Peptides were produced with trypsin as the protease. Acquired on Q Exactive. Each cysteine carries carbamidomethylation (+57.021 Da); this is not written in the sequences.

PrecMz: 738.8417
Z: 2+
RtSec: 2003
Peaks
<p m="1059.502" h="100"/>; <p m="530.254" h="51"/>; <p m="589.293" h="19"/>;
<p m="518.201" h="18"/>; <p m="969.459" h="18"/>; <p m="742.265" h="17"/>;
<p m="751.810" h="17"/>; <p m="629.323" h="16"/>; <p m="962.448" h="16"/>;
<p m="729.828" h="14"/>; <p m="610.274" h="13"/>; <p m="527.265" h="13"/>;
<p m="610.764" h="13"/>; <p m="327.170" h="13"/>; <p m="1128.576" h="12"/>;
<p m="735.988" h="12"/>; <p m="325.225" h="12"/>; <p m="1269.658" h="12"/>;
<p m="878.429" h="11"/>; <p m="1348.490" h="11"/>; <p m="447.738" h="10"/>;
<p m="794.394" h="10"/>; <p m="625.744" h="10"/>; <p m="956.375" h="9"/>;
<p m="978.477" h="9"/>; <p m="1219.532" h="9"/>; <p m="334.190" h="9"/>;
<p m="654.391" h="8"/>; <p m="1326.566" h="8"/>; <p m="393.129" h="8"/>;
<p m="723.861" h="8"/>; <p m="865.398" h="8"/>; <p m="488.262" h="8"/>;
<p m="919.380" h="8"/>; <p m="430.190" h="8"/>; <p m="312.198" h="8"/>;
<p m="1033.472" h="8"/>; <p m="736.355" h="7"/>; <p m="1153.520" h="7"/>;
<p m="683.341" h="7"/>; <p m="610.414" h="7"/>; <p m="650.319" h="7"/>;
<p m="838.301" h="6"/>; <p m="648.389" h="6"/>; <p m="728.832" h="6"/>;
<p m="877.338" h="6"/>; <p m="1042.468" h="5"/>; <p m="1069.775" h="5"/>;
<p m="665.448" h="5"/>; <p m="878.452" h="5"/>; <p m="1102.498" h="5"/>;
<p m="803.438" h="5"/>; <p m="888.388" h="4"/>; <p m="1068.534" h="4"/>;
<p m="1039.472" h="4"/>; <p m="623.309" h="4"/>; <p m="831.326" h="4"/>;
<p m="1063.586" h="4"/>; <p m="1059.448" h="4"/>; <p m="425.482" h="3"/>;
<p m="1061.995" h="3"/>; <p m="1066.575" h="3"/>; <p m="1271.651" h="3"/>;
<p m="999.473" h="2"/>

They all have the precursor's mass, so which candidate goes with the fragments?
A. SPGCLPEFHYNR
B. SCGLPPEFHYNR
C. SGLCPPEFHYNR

C
Matched b and y ion counts: 5 for A, 7 for B and 9 for C.

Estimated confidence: 99%
Ions assigned: 589.293 y4+ | 736.355 y5+ | 865.398 y6+ | 962.448 y7+ | 1059.502 y8+ | 530.254 y8++ | 1219.532 y9+ | 610.274 y9++ | 888.388 b8+ | 1042.468 y8-NH3+ | 729.828 precursor-H2O++